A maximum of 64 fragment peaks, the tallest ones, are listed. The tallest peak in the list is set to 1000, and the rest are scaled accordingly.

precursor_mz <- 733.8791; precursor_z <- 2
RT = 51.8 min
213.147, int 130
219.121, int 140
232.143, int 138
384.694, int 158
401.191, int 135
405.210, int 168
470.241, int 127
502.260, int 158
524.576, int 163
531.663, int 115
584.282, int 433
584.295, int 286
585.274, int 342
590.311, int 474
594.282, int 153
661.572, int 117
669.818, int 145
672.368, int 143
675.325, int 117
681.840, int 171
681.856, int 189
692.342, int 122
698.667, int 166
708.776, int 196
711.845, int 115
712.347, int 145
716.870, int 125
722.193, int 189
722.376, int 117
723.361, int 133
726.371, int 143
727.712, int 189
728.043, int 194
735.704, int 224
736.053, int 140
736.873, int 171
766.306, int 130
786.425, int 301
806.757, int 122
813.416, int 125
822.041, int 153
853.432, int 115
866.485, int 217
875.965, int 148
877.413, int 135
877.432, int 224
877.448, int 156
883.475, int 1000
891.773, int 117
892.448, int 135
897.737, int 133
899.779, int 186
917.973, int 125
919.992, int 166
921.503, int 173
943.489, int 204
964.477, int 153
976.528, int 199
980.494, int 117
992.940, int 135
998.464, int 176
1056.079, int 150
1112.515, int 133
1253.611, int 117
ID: GPPAFNPPVPFNGR
Probability correct: 75%
Peak labels: 883.475 (y8), 590.311 (y5), 584.282 (b6), 786.425 (y7), 877.448 (b9), 232.143 (y2), 470.241 (b5), 980.494 (y9-NH3)

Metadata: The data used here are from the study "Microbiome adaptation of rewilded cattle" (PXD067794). The specimen is from Bos taurus. Recorded for this sample: material: feces; setting: rewilded free-ranging herd, forest and coastal foraging; extract: microbial cell protein, in-gel tryptic digest. Protease used: trypsin. Which instrument? timsTOF Pro.